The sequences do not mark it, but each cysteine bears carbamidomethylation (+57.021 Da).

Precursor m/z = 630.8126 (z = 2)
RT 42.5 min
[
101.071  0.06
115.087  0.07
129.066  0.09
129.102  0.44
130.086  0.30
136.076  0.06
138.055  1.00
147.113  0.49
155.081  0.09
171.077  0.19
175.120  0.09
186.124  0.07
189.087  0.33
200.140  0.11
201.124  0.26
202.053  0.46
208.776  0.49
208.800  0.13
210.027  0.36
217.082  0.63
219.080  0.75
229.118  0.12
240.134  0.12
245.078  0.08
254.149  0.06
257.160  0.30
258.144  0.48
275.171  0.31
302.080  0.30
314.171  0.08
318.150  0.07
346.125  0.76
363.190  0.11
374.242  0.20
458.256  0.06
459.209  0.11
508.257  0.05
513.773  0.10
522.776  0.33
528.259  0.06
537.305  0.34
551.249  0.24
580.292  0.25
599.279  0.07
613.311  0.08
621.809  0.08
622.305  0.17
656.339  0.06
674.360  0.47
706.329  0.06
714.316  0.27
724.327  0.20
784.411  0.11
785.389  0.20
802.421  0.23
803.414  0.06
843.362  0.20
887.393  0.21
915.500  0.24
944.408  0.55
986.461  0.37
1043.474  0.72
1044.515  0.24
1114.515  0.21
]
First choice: TDELQHYVQK - near certain, 99%
Modified residues: none; Elemental formula: C55H85N15O19; Monoisotopic mass: 1259.6146 Da; Mass error: -3.1 ppm; Intensity explained: 51%; Backbone bonds with an ion: 9 of 9; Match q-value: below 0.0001; Protein match: UPF0122 protein BSQ49_07575 (BSQ49_07575, A0A3Q8C9R0); Position in protein: 83-92; Measured neutral mass: 1259.611 Da; Residues whose order the peaks leave open: none
Annotation: [(346.125, "b3"), (217.082, "b2"), (147.113, "y1"), (258.144, "y2-NH3"), (674.360, "y5"), (129.102, "y1-H2O"), (986.461, "b8"), (537.305, "y4"), (522.776, "y8++"), (189.087, "a2"), (275.171, "y2"), (257.160, "y2-H2O"), (130.086, "y1-NH3"), (580.292, "y9++"), (915.500, "y7"), (802.421, "y6"), (887.393, "b7"), (1114.515, "b9"), (724.327, "b6"), (374.242, "y3"), (785.389, "y6-NH3"), (622.305, "precursor-NH3++"), (459.209, "b4"), (513.773, "y8-H2O++"), (245.078, "internal DE"), (621.809, "precursor-H2O++"), (458.256, "y7++"), (136.076, "immonium Y"), (528.259, "internal QHYV"), (101.071, "immonium Q")]
Further peaks fit a co-eluting peptide: AM(ox)VTEYGMSEK/2 at m/z 631.27, with b2 219.080, b3 318.150, y3 363.190, y5 551.249, y6 714.316, y7 843.362, y8 944.408, y9 1043.474

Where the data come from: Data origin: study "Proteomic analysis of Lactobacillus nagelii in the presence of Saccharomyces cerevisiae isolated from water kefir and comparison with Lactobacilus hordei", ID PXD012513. The sample: organism: Liquorilactobacillus hordei; strain: TMW 1.1822; material: whole culture cells; treatment: none (single culture); time: 10 hour; medium: water kefir medium. Peptides were generated by digestion with trypsin. Data were collected with HCD fragmentation on Q Exactive HF.